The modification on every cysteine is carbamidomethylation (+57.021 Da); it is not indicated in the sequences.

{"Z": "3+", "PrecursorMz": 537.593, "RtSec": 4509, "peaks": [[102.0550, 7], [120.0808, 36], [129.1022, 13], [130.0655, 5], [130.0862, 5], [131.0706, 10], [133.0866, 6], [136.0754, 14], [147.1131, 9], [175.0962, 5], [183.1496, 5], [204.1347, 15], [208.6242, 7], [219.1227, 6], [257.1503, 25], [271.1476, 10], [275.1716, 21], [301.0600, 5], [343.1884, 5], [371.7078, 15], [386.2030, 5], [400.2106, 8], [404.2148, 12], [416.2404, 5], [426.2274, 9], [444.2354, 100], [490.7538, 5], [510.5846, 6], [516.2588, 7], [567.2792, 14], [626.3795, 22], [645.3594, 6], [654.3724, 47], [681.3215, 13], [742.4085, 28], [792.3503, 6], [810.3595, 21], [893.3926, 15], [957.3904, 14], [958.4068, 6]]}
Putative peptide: RWTPIM(ox)ENYEAGK (prob. 99%)
PTMs: oxidation on M6; Chemical formula: C71H107N19O22S; Theoretical neutral mass: 1609.7559 Da; Bonds covered: 11 of 12; From protein: Alanine--glyoxylate aminotransferase 1 (AGX1, P43567); Protein positions: 240-252; Taxon: Saccharomyces cerevisiae; Precursor neutral mass: 1609.757 Da
Peak assignments:
444.2354	b3
654.3724	b5
626.3795	a5
275.1716	y3
810.3595	y7
204.1347	y2
567.2792	y5
957.3904	y8
136.0754	Imm-Y
681.3215	y6
129.1022	y1-H2O
404.2148	y4
271.1476	b4++
147.1131	y1
426.2274	b3-H2O
516.2588	prec-CH4SO+++
102.0550	Imm-E
792.3503	y7-H2O
130.0862	y1-NH3
386.2030	y4-H2O
416.2404	a3
343.1884	b2

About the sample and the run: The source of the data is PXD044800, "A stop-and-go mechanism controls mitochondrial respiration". The sample material stems from Saccharomyces cerevisiae. Proteins were cut into peptides with trypsin. Instrument: Orbitrap Exploris 480.